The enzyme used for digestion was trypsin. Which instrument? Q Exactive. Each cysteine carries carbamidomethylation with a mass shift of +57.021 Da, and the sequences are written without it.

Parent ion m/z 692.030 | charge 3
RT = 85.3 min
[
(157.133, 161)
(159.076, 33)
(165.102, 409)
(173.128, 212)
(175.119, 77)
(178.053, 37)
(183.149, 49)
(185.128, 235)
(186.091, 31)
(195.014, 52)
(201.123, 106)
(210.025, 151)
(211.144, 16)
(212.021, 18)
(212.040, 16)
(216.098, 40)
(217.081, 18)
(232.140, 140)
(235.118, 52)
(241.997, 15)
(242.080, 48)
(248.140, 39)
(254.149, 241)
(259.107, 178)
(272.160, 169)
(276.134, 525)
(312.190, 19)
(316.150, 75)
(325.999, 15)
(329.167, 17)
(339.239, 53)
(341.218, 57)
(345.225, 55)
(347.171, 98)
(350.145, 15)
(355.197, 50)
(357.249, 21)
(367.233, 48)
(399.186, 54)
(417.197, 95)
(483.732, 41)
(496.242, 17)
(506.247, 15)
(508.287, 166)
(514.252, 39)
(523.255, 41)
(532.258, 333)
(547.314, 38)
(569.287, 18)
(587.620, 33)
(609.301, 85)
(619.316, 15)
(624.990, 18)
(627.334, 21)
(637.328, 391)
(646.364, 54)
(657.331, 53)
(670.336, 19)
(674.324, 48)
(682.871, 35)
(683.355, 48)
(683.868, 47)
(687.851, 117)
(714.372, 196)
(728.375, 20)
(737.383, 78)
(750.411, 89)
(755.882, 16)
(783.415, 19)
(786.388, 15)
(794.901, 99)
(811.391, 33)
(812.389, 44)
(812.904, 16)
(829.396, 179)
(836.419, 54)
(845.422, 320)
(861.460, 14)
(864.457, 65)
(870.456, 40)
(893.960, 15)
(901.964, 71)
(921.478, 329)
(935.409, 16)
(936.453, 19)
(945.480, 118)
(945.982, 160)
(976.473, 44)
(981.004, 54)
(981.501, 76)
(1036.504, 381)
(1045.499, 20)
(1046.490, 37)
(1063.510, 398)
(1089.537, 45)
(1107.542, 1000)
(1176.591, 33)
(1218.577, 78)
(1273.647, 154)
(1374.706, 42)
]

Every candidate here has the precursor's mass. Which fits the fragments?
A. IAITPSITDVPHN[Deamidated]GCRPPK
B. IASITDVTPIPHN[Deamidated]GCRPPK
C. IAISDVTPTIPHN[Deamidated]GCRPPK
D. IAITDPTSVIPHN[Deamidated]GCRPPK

IASITDVTPIPHN[Deamidated]GCRPPK, option B. Count of matched b and y ions: 9 for A, 19 for B, 13 for C and 10 for D.

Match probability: 99%
Identified fragments: {"y9": 1063.510, "y11++": 637.328, "y9++": 532.258, "y15++": 845.422, "b3-H2O": 254.149, "b2": 185.128, "y6": 714.372, "y7": 829.396, "b3": 272.160, "a2": 157.133, "y17++ isotope": 945.982, "y11": 1273.647, "y17++": 945.480, "y12++": 687.851, "y14++": 794.901, "int SITD": 417.197, "y13++": 737.383, "y18++ isotope": 981.501, "int TDV": 316.150, "y16++": 901.964, "y3": 341.218, "y15-H2O++": 836.419, "y18++": 981.004, "b4-H2O": 367.233, "y12": 1374.706, "y8++": 483.732, "y9-NH3": 1046.490, "y10": 1176.591, "y13-H2O++": 728.375, "int TPI": 312.190, "y14-NH3++": 786.388, "int PHN[Deamidated]": 350.145}